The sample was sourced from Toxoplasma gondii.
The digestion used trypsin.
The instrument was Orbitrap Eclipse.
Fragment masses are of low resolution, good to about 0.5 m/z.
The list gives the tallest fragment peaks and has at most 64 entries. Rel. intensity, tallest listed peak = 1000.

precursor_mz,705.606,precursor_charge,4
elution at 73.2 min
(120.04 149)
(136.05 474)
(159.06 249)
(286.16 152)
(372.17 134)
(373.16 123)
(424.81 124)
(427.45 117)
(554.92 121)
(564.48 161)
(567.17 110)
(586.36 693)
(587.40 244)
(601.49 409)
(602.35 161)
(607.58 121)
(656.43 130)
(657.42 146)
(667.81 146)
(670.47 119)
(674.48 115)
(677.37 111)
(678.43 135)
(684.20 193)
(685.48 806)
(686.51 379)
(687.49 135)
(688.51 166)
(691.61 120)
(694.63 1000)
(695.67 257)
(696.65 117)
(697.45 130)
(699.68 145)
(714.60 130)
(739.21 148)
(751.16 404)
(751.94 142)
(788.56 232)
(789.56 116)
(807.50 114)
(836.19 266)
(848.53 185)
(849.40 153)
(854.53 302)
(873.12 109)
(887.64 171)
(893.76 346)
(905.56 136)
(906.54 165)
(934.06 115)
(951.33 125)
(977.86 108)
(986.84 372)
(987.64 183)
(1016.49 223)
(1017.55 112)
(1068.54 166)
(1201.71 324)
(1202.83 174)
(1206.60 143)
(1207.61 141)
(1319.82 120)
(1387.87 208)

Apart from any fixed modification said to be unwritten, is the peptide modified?
No reportable modification.

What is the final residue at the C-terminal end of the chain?
That is arginine (R).

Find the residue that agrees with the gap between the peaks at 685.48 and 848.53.
The two peaks differ by 163.05; this matches tyrosine (Y), residue mass 163.06.

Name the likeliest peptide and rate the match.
{"RSQVDVYGEDGLLWGQEVENEKLR": 0.99}

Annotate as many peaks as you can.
{"136.05": "immonium Y", "159.06": "immonium W", "372.17": "b3+", "424.81": "b7++", "586.36": "b5+", "587.40": "b5+ M+1", "601.49": "y10++", "657.42": "a6+", "685.48": "b6+", "686.51": "b6+ M+1", "694.63": "y11++", "751.16": "y12++", "788.56": "y6+", "789.56": "y6+ M+1", "807.50": "y13++", "836.19": "y14++", "848.53": "b7+", "887.64": "y7+", "893.76": "y15++", "905.56": "b8+", "986.84": "y17++", "1201.71": "y10+", "1206.60": "b11+", "1319.82": "b12+", "1387.87": "y11+"}

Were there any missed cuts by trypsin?
Missed cleavages: 2; C-terminal to R1 and K22.

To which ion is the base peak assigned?
m/z: 694.63 | Ion: y11++ | Description: the last 11 residues (WGQEVENEKLR), charge 2+

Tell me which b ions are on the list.
b3, b5, b6, b7, b8, b11 and b12.

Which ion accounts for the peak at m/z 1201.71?
Ion y10+ is the peak at m/z 1201.71: the last 10 residues (GQEVENEKLR), charge 1+.